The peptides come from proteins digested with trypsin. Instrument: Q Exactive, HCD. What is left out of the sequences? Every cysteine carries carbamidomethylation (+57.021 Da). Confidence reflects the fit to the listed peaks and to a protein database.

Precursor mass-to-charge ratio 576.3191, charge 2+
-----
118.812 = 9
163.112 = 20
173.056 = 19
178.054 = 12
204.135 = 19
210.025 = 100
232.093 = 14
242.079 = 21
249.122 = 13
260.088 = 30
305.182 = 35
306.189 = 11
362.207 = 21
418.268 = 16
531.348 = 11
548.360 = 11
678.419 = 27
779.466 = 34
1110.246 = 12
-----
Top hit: DGSLTFLITGK (99%)
Modifications: none; Calculated mass: 1150.6234 Da; Precursor error: +0.2 ppm; Backbone bonds with an ion: 8 of 10; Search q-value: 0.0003
Assigned peaks: 173.06 is b2; 204.14 is y2; 232.09 is a3; 242.08 is b3-H2O; 249.12 is internal-TF; 260.09 is b3; 305.18 is y3; 362.21 is internal-LTF; 418.27 is y4; 531.35 is y5; 678.42 is y6; 779.47 is y7